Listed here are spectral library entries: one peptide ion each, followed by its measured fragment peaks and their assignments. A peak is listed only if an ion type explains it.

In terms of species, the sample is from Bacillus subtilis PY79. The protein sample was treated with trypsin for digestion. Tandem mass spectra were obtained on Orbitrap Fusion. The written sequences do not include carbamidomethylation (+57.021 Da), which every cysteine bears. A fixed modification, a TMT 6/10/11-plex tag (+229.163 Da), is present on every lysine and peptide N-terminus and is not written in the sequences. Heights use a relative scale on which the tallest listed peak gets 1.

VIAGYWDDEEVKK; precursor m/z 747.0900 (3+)
136.076 / 0.114 (Y immonium)
230.170 / 1.000 (whole tag)
301.244 / 0.185 (a1)
329.239 / 0.312 (b1)
376.277 / 0.295 (y1)
442.324 / 0.152 (b2)
513.361 / 0.125 (b3)
570.383 / 0.149 (b4)
705.450 / 0.072 (a5)
733.447 / 0.115 (b5)
733.535 / 0.053 (y2)
832.604 / 0.101 (y3)
1034.553 / 0.057 (b7)
1090.696 / 0.156 (y5)
1149.582 / 0.064 (b8)
1205.707 / 0.110 (y6)
1320.742 / 0.061 (y7)
1726.907 / 0.077 (y10)
1797.948 / 0.067 (y11)
Confidence: probable
Other contenders: IVAGYWDDEEVKK (unlikely)